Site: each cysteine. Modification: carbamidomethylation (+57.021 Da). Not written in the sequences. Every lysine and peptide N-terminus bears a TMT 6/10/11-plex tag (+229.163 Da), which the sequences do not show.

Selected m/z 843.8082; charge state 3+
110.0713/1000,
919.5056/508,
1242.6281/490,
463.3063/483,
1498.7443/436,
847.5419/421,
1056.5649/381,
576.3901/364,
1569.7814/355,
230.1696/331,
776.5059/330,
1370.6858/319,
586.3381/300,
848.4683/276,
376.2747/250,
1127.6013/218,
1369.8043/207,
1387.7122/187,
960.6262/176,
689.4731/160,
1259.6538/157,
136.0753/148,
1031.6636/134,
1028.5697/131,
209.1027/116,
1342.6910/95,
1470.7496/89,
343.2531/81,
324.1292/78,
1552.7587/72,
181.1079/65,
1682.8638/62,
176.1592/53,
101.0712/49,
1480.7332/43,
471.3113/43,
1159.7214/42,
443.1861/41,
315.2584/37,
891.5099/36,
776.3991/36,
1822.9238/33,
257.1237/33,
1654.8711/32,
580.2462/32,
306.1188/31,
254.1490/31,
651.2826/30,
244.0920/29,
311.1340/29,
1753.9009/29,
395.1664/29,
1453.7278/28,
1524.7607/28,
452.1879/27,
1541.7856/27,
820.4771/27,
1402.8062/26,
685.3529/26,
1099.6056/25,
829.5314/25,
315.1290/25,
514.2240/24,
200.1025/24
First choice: LQDVYAHADQQAIASLLSK
Est. probability: 0.99
Alternatives: none
Modified residues: only the fixed ones
Bonds covered: 17 of 18
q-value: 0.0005
Protein match: Protein transport protein SEC24 (NEMVEDRAFT_v1g142809, A7T276)
Protein positions: 488-506
Measured neutral mass: 2528.403 Da
Stretches of unproven order: V4-Y5
Annotated peaks:
| m/z | ion |
|---|---|
| 376.27 | y1 +K |
| 463.31 | y2 +S |
| 576.39 | y3 +L |
| 689.47 | y4 +L |
| 776.51 | y5 +S |
| 847.54 | y6 +A |
| 960.63 | y7 +I |
| 1031.66 | y8 +A |
| 1159.72 | y9 +Q |
| 1402.81 | y11 +DQ |
| 343.25 | b1 +L |
| 471.31 | b2 +Q |
| 586.34 | b3 +D |
| 848.47 | b5 +VY |
| 919.51 | b6 +A |
| 1056.56 | b7 +H |
| 1127.60 | b8 +A |
| 1242.63 | b9 +D |
| 1370.69 | b10 +Q |
| 1498.74 | b11 +Q |
| 1569.78 | b12 +A |
| 1682.86 | b13 +I |
| 1753.90 | b14 +A |
| 829.53 | y6-H2O |
| 1480.73 | b11-H2O |
| 1552.76 | b12-NH3 |
| 1822.92 | b15-H2O |
| 315.26 | a1 |
| 820.48 | a5 |
| 891.51 | a6 |
| 1028.57 | a7 |
| 1099.61 | a8 |
| 1342.69 | a10 |
| 1470.75 | a11 |
| 1541.79 | a12 |
| 1654.87 | a13 |
| 181.11 | internal AH-CO |
| 200.10 | internal QA |
| 209.10 | internal AH |
| 244.09 | internal QD |
| 257.12 | internal QQ |
| 315.13 | internal ADQ |
| 324.13 | internal HAD |
| 395.17 | internal AHAD |
| 443.19 | internal ADQQ |
| 452.19 | internal HADQ |
| 101.07 | imm(Q) |
| 110.07 | imm(H) |
| 136.08 | imm(Y) |
| 230.17 | intact tag |

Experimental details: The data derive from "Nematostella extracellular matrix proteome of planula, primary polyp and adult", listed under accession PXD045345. Sample origin: Nematostella vectensis. Experimental condition: material: decellularized mesoglea (extracellular matrix). Proteolysis: trypsin. MS instrument: Q Exactive.